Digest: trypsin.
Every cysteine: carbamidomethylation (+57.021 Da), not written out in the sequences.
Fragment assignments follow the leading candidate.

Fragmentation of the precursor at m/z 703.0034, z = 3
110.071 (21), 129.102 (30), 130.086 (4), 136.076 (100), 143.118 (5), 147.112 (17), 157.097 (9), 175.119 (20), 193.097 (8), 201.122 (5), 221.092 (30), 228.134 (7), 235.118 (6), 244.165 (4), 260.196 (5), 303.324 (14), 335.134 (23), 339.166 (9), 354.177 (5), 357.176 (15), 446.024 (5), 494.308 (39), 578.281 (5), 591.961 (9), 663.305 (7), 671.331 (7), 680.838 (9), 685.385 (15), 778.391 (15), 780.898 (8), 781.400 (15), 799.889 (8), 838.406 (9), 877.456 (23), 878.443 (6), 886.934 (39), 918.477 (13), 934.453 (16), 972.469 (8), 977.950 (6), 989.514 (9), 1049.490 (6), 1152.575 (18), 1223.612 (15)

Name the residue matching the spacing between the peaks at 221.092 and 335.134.
The observed gap, 114.042, agrees with the residue mass of asparagine (N), 114.043.

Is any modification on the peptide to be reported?
Yes. To report: deamidation on N5.

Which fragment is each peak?
136.076 = imm Y, 886.934 = y16++, 494.308 = y4, 129.102 = y1-H2O, 221.092 = b2, 335.134 = b3, 110.071 = imm H, 1152.575 = y10, 147.112 = y1, 1223.612 = y11, 781.400 = y14++ 13C, 918.477 = y8, 838.406 = y15++, 989.514 = y9, 680.838 = y12++, 780.898 = y14++, 972.469 = y18++, 193.097 = a2, 235.118 = int. HP, 260.196 = y2, 201.122 = int. SL, 130.086 = y1-NH3

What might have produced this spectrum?
YGNPN(deam)SLHAYAGETHPHIK
Conf.: 0.98

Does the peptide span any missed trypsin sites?
No site was missed.